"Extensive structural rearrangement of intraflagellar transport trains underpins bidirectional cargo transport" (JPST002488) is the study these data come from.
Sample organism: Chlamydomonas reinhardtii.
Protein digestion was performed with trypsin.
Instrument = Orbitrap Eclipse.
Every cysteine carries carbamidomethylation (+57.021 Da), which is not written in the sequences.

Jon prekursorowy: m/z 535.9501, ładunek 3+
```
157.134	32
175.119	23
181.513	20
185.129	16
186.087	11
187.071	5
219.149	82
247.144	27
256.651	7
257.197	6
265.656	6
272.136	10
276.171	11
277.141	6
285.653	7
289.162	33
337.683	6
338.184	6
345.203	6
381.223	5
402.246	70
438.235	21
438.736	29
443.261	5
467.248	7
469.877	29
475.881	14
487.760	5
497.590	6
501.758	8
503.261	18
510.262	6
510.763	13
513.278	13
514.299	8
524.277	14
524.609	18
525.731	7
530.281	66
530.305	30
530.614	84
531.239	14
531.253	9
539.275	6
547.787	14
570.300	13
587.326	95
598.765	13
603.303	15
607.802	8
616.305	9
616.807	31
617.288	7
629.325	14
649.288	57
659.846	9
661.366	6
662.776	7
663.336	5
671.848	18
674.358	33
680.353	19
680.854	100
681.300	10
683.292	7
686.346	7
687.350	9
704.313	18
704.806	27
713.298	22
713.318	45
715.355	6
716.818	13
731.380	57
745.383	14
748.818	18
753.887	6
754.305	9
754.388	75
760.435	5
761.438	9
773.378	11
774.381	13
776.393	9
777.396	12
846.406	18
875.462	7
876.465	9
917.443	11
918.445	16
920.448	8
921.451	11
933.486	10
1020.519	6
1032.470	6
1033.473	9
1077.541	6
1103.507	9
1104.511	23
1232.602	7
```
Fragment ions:
y1	175.119
a2	219.149
b2	247.144
y4(2+)	265.656
y2-17	272.136
y5-17(2+)	285.653
y2	289.162
y6(2+)	337.683
b6(2+)	345.203
y3	402.246
b8(2+)	438.235
internal KKAD	443.261
b10(2+)	510.262
y4-17	513.278
y4	530.305
y5-17	570.300
y5	587.326
y12(2+)	616.305
y6	674.358
y13(2+)	680.353
y7	731.380
y14(2+)	753.887
b7	760.435
y8	846.406
b8	875.462
y9	917.443
y10	1032.470
y11	1103.507
Shortlist:
* VFKKADADGSGQLNR 99%
Formula: C68H112N22O23; Error: +0.9 ppm; Matched intensity: 34%; Precursor neutral mass: 1604.828 Da; Order not shown by the fragments: none